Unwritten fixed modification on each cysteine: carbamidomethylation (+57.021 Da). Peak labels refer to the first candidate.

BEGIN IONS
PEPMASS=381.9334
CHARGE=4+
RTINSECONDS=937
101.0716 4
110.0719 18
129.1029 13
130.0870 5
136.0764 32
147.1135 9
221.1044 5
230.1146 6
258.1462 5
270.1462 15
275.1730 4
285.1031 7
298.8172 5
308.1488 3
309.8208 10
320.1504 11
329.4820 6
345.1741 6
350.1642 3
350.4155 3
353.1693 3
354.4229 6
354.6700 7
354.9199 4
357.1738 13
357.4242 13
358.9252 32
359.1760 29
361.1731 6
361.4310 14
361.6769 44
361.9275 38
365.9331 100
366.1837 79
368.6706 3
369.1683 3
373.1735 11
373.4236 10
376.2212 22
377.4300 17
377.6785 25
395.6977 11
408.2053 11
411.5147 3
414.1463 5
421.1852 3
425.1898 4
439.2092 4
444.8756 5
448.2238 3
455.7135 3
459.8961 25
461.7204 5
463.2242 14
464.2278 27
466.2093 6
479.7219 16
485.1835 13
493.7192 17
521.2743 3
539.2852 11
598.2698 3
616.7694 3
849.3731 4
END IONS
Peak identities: 147.1135 = y1 +K, 275.1730 = y2 +Q, 376.2212 = y3 +T, 539.2852 = y4 +Y, 270.1462 = y4²⁺, 395.6977 = y6²⁺ +NH, 464.2278 = y7²⁺ +H, 309.8208 = y7³⁺, 459.8961 = y11³⁺, 345.1741 = y11⁴⁺, 285.1031 = b2 +M[Oxidation]H, 414.1463 = b3 +E, 485.1835 = b4 +A, 598.2698 = b5 +L, 849.3731 = b7 +HN, 425.1898 = b7²⁺, 493.7192 = b8²⁺ +H, 329.4820 = b8³⁺, 129.1029 = y1-H2O, 130.0870 = y1-NH3, 258.1462 = y2-NH3, 521.2743 = y4-H2O, 455.7135 = y7-NH3²⁺, 221.1044 = b2-CH4SO, 421.1852 = b4-CH4SO, 616.7694 = b10-H2O²⁺, 365.9331 = precursor-CH4SO⁴⁺, 377.4300 = precursor-H2O⁴⁺, 377.6785 = precursor-NH3⁴⁺, 101.0716 = Q immonium, 110.0719 = H immonium, 136.0764 = Y immonium, 366.1837 = precursor-CH4SO⁴⁺ 13C
Candidate: M[Oxidation]HEALHNHYTQK - 99%
PTMs: oxidation on M1; Molecular formula: C65H97N21O20S; Precursor error: +6.9 ppm; Cleavages seen: 11 of 11; Neutral mass: 1523.704 Da; Order taken from the database: none

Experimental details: Source organism: Homo sapiens. Recorded for this sample: clinical group: histologically normal; time: adult; material: liver; extract: basic reversed-phase peptide fractionation; method: basic reversed-phase fractionation, LTQ Orbitrap Velos; fraction: 01. Peptides were fragmented with HCD.